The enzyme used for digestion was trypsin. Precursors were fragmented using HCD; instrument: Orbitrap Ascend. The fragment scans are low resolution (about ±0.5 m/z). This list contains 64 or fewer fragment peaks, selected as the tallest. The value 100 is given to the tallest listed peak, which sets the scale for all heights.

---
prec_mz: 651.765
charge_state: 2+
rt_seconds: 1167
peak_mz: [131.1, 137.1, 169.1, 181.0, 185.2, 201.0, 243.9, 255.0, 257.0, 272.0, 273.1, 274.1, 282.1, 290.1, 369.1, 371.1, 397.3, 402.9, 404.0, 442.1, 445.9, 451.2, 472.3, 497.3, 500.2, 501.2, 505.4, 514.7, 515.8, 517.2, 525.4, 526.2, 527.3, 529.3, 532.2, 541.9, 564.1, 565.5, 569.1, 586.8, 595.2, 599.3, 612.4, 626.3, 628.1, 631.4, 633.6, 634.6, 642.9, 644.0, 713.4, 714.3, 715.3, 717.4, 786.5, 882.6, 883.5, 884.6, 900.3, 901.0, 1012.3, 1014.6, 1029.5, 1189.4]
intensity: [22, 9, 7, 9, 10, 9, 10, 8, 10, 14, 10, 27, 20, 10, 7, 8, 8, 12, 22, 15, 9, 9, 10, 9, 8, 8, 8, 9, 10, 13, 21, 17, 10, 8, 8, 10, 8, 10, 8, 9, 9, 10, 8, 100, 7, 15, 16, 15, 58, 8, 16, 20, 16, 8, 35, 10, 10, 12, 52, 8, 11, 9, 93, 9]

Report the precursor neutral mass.
Neutral mass = 2 × (m/z − 1.00728) = 1301.515 Da.

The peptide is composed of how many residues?
Peptide length = 10 residues.

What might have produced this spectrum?
1. LC[+57.0215]ENC[+57.0215]PSC[+57.0215]PR[+10.0083], 99%

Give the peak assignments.
185.2 → y(1)
282.1 → y(2)
442.1 → y(3)
529.3 → y(4)
626.3 → y(5)
786.5 → y(6)
900.3 → y(7)
1029.5 → y(8)
1189.4 → y(9)
595.2 → y(9)^2
274.1 → b(2)
402.9 → b(3)
517.2 → b(4)
1012.3 → y(8)-17
500.2 → b(4)-17
642.9 → parent-18^2